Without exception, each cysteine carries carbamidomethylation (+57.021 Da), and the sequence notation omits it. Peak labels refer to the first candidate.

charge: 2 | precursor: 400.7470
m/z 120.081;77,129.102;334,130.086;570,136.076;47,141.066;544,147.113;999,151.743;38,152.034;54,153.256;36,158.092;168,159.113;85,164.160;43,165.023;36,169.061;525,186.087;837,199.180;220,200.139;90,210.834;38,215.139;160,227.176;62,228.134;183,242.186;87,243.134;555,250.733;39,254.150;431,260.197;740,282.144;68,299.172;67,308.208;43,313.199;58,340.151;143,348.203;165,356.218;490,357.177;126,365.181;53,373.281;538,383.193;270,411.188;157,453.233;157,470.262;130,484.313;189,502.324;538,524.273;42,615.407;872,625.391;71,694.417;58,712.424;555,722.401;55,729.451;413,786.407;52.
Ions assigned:
  147.113 y1
  615.407 y5
  186.087 b2
  260.197 y2
  130.086 y1-17
  712.424 y6-17
  243.134 int(LE)
  373.281 y3
  502.324 y4
  169.061 b2-17
  356.218 int(LEL)
  729.451 y6
  129.102 y1-18
  199.180 int(LL-28)
  484.313 y4-18
  228.134 int(NL)
  158.092 a2
  215.139 int(LE-28)
  411.188 b4-17
  470.262 int(NLEL)
  357.177 int(NLE)
  200.139 int(NL-28)
  242.186 y2-18
  282.144 b3-17
  299.172 b3
  227.176 int(LL)
  308.208 y5^2
  524.273 b5-17
Sequence: ANLELLK [confident, 99%]
PTMs: none
Calculated mass: 799.4804 Da
Error: -1.1 ppm
Matched intensity: 79%
Bond coverage: 6 of 6
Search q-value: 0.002
Protein's organism: Trichoplusia ni
Residues the ladder does not order: none

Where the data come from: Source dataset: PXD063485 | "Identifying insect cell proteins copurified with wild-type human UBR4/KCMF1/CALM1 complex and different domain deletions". Species sampled: Trichoplusia ni. The digest was prepared with trypsin. For these measurements the instrument was Orbitrap Exploris 480 and fragmentation was done by HCD.